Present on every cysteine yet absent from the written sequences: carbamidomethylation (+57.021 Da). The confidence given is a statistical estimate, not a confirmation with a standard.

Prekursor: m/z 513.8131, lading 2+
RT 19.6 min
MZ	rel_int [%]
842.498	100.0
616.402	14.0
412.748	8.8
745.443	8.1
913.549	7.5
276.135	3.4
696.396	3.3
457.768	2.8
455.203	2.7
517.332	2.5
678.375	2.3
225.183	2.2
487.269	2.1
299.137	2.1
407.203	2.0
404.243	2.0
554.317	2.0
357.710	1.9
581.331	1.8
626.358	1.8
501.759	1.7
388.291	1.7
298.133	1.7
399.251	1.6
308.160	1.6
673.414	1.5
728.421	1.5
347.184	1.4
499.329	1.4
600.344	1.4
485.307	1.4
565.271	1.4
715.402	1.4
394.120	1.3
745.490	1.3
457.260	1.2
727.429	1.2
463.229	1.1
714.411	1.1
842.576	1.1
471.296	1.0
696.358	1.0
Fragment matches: 388.29 y3 +KLK; 517.33 y4 +E; 616.40 y5 +V; 745.44 y6 +E; 842.50 y7 +P; 499.33 y4-H2O; 727.43 y6-H2O; 728.42 y6-NH3; 412.75 y7-H2O²⁺; 696.40 int. PEVEKL
Top hit: IAPEVEKLK
Conf.: secure, 99%
Mass error: -0.4 ppm; Share of listed intensity explained: 70%; Bond coverage: 5 of 8; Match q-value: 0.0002; Precursor neutral mass: 1025.612 Da

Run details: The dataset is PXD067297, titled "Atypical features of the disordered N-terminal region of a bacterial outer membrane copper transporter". Sample: Caulobacter vibrioides NA1000. Experimental condition: strain: NA1000; medium: PYE. Proteins were digested with trypsin. MS used: timsTOF Pro.